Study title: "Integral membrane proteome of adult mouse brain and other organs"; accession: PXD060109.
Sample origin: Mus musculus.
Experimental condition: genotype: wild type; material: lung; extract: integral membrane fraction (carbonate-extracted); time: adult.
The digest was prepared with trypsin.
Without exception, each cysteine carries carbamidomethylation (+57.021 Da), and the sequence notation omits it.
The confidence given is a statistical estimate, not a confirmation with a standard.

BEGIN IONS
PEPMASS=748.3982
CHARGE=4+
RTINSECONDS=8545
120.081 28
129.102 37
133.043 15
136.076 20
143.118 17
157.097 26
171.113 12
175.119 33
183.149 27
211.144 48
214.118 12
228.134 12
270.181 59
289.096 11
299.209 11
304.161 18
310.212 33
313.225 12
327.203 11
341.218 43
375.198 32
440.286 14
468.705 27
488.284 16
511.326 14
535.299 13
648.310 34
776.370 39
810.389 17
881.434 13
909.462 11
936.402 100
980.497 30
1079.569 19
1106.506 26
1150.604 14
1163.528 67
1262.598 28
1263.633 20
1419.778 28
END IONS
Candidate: GVLAVAVSQVCHVVPLVVGGICQCLAER 0.99
Molecular formula: C129H220N38O37S3
Monoisotopic mass: 2989.5664 Da
Error: -0.9 ppm
Explained intensity: 81%
Bond coverage: 16 of 27
Protein match: Pulmonary surfactant-associated protein B (Sftpb, P50405)
Protein positions: 216-243
Residues the ladder does not order: G1-V2, V7-V14, P15-V17, G20-I21
Identified fragments:
- 175.119: y1 +R
- 304.161: y2 +E
- 375.198: y3 +A
- 488.284: y4 +L
- 648.310: y5 +C
- 776.370: y6 +Q
- 936.402: y7 +C
- 468.705: y7^2
- 1106.506: y9 +GI
- 1163.528: y10 +G
- 1262.598: y11 +V
- 157.097: b2 +GV
- 270.181: b3 +L
- 341.218: b4 +A
- 440.286: b5 +V
- 511.326: b6 +A
- 1419.778: b14
- 129.102: a2
- 313.225: a4
- 143.118: internal AV-CO
- 171.113: internal AV
- 183.149: internal PL-CO
- 211.144: internal PL
- 214.118: internal VGG
- 228.134: internal QV
- 289.096: internal CQ
- 310.212: internal VPL
- 327.203: internal VGGI
- 133.043: Imm-C(cam)